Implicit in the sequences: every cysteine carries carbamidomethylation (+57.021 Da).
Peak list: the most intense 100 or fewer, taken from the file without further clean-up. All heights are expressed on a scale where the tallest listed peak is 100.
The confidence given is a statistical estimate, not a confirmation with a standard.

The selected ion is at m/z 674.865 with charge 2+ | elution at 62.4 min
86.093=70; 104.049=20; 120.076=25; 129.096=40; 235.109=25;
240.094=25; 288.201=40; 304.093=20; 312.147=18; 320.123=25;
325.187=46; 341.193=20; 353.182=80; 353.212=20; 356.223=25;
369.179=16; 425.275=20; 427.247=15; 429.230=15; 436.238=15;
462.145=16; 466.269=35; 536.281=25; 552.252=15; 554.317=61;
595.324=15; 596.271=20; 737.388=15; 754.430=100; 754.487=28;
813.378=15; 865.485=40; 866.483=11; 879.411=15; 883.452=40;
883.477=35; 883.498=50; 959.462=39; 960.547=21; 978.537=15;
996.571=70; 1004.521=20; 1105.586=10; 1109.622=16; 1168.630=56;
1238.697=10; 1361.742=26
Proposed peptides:
1) [Gln->pyro-Glu]-QQILESLEHLR [0.99]
Formula: C59H97N17O19; Share of listed intensity explained: 49%; Bond coverage: 7 of 10; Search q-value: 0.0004; From protein: Fumarate hydratase class II (fumC, O25883); Protein's organism: Helicobacter pylori; Order not shown by the fragments: Q1-Q2, S6-L7, L10-R11
Fragment annotation: 288.201 y2+; 425.275 y3+; 554.317 y4+; 754.430 y6+; 883.452 y7+; 996.571 y8+; 1109.622 y9+; 240.094 b2+; 353.182 b3+; 466.269 b4+; 595.324 b5+; 536.281 y4-H2O+; 737.388 y6-NH3+; 865.485 y7-H2O+; 978.537 y8-H2O+; 325.187 a3+; 356.223 ILE internal; 866.483 y7-H2O+ isotope

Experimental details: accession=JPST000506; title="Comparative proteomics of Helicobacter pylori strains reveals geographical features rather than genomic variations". Conditions of this sample: organism: Helicobacter pylori. The proteins were cleaved with trypsin.